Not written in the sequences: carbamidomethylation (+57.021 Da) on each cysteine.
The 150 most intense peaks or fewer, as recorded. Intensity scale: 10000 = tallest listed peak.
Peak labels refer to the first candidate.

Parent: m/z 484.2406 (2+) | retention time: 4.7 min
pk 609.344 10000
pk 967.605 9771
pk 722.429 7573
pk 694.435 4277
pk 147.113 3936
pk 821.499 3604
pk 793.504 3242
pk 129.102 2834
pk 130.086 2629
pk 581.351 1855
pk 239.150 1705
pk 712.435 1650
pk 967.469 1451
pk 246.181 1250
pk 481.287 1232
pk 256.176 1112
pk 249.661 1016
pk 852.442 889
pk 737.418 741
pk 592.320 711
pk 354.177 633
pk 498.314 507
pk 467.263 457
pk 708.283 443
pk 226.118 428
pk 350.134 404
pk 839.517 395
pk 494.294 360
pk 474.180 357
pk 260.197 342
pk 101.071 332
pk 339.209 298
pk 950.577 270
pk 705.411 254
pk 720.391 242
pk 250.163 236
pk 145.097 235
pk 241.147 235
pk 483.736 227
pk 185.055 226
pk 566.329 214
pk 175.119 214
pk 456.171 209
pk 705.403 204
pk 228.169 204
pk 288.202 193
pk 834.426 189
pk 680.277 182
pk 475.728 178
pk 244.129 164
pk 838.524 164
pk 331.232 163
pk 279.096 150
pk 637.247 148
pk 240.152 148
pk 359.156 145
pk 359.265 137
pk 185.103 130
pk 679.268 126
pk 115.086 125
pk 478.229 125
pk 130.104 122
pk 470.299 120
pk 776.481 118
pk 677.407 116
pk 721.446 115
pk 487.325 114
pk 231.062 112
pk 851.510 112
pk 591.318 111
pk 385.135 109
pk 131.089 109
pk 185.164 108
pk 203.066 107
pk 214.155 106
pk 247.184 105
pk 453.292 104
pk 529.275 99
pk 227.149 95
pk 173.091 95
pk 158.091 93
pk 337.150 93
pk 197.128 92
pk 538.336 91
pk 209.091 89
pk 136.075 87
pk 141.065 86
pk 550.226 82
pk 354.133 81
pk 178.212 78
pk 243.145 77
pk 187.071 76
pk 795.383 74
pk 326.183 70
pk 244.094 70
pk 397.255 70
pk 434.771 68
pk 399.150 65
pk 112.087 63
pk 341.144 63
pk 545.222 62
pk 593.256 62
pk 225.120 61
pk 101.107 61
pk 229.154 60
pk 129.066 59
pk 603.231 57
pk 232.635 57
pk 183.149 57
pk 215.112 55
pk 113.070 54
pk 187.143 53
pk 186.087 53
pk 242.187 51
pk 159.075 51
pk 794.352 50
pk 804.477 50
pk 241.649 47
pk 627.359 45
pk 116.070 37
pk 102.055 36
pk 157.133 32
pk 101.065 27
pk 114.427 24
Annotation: 101.107 is imm K, 129.102 is y1-H2O, 130.086 is y1-NH3, 130.104 is y1-H2O isotope, 131.089 is y1-NH3 isotope, 136.075 is imm Y, 147.113 is y1, 203.066 is a2, 231.062 is b2, 242.187 is y2-H2O, 260.197 is y2, 331.232 is y3, 341.144 is b3-H2O, 359.156 is b3, 456.171 is b4-H2O, 474.180 is b4, 475.728 is precursor-NH3^2+, 494.294 is y4, 591.318 is y5-H2O, 637.247 is b5, 708.283 is b6, 720.391 is y6-NH3, 737.418 is y6, 834.426 is y7-H2O, 852.442 is y7, 967.469 is precursor
First choice: DDKDYALK (confidence 99%)
Mods: none | Formula: C42H66N10O16 | Share of listed intensity explained: 21% | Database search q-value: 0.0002 | Precursor neutral mass: 966.467 Da

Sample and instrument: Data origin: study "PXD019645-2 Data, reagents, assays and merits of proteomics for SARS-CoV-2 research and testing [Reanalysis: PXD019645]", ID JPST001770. Protease: trypsin. The instrument was Orbitrap Fusion Lumos.